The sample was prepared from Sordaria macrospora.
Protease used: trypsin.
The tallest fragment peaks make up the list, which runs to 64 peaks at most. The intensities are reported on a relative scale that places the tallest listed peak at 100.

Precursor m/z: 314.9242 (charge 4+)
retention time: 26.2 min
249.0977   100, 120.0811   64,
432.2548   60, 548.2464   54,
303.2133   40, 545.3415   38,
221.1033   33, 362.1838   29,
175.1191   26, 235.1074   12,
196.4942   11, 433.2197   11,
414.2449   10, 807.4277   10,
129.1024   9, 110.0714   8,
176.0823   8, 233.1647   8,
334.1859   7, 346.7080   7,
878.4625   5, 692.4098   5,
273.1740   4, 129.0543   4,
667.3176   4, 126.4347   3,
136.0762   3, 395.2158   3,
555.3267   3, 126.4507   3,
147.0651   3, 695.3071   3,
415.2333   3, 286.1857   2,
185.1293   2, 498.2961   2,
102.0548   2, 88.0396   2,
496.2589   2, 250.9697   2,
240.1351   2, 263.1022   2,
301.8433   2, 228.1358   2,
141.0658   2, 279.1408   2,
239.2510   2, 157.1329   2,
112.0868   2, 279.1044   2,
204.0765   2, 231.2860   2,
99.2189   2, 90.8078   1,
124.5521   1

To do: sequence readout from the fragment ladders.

The precursor at m/z 314.9242 with charge 4+ has a neutral mass of 1255.668 Da.

y series, read from the C-terminus, starting from water plus a proton (19.018):
y1 175.1191: +156.1013 = R
y2 303.2133: +128.0942 = K
y3 432.2548: +129.0415 = E
y4 545.3415: +113.0867 = L/I
y5 692.4098: +147.0683 = F
y6 807.4277: +115.0179 = D
Remainder from the last y ion to MH+: 449.25 = a gap, not read here

Result: [449.25]DFLEKR, incomplete where a mass is shown. Leu and Ile weigh the same, so both are written L.

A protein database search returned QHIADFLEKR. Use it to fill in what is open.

449.25: QHIA, 449.239 by calculation
The peptide's calculated mass is 1255.667 Da.

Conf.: secure, 99%
Annotated peaks: 88.0396 -> immonium D, 102.0548 -> immonium E, 110.0714 -> immonium H, 112.0868 -> immonium R-NH3, 120.0811 -> immonium F, 157.1329 -> internal IA-CO, 175.1191 -> y1, 185.1293 -> internal IA, 235.1074 -> internal DF-CO, 249.0977 -> b2-NH3, 263.1022 -> internal DF, 273.1740 -> y4++, 286.1857 -> y2-NH3, 303.2133 -> y2, 346.7080 -> y5++, 362.1838 -> b3-NH3, 395.2158 -> y6-H2O++, 414.2449 -> y3-H2O, 415.2333 -> y3-NH3, 432.2548 -> y3, 433.2197 -> b4-NH3, 545.3415 -> y4, 548.2464 -> b5-NH3, 692.4098 -> y5, 695.3071 -> b6-NH3, 807.4277 -> y6